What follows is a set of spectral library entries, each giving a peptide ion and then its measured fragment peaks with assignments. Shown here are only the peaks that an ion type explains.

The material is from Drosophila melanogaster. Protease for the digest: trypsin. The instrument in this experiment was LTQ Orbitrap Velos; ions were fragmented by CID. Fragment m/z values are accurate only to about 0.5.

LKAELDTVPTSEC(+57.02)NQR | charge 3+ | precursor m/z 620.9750
487.38:27 = y8-18^2
496.32:100 = y8^2
545.80:3 = y9^2
555.35:3 = b5
577.27:8 = y4
670.42:2 = b6
706.30:5 = y5
707.32:2 = y5 13C
753.44:3 = b7-18
771.46:9 = b7
772.44:2 = b7 13C
793.30:10 = y6
794.34:3 = y6 13C
852.51:4 = b8-18
870.49:49 = b8
871.49:17 = b8 13C
894.36:5 = y7
973.37:11 = y8-18
991.35:17 = y8
992.38:6 = y8 13C
Conf.: firm, 99%

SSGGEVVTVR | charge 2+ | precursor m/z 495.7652
175.11:19 = b2 or y1
214.22:7 = b3-18
274.33:10 = y2
289.24:5 = b4
375.35:74 = y3
376.37:6 = y3 13C
400.13:23 = b5-18
418.18:26 = b5
452.27:11 = y9^2
499.18:7 = b6-18
517.22:22 = b6
573.36:100 = y5
574.40:13 = y5 13C
616.28:17 = b7
617.26:5 = b7 13C
702.43:22 = y6
759.47:25 = y7
760.53:5 = y7 13C
816.45:88 = y8
817.47:16 = y8 13C
Conf.: firm, 99%

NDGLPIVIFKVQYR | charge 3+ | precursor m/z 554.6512
230.10:5 = b2
287.20:5 = b3
400.31:2 = b4
526.86:2 = y8^2
565.34:1 = y4
632.08:100 = y10^2
688.61:5 = y11^2
693.44:1 = y5
717.19:48 = y12^2
774.72:6 = y13^2
Conf.: firm, 99%